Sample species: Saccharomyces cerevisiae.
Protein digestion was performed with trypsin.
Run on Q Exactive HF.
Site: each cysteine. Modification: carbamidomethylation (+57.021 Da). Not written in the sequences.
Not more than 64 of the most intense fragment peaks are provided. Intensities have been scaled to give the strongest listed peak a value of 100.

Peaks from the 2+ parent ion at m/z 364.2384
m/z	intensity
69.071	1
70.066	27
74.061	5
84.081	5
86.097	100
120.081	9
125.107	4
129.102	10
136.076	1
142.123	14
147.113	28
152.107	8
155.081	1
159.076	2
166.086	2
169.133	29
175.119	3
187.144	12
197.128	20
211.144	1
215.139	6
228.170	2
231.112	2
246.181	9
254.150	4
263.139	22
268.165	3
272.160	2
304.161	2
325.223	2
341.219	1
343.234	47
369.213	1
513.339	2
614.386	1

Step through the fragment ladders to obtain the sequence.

Precursor (2+) at m/z 364.2384: neutral mass 726.462 Da.

y-ion ladder, read starting at the C-terminus, from H2O plus a proton (19.018):
y1 147.113: +128.095 = K
y2 246.181: +99.068 = V
y3 343.234: +97.053 = P
y5 513.339: +170.105 = a mass that would fit A + V, or G + L/I
y6 614.386: +101.047 = T
The last y ion falls 113.08 short of MH+, which corresponds to L/I

Stepping through the b ions from the N-terminus, beginning from a proton (1.007):
b2 215.139: +214.132 = a mass that would fit L/I + T
b3 272.160: +57.021 = G

Between the cleavages of b 272.160 and y 343.234, by the precursor mass: 113.08 = L/I

The peptide matched here is LTGIPVK; its mass is calculated as 726.464 Da. Note that the steps do not separate L from I.

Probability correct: 99%
Ion assignments:
y1+: 147.113
y2+: 246.181
y3+: 343.234
y5+: 513.339
y6+: 614.386
b2+: 215.139
b3+: 272.160
y1-H2O+: 129.102
y2-H2O+: 228.170
y3-H2O+: 325.223
b2-H2O+: 197.128
b3-H2O+: 254.150
a2+: 187.144
internal-TG: 159.076
internal-IP: 211.144
internal-GIP: 268.165
internal-TGIP: 369.213
immonium P: 70.066
immonium T: 74.061
immonium K-NH3: 84.081
immonium L/I: 86.097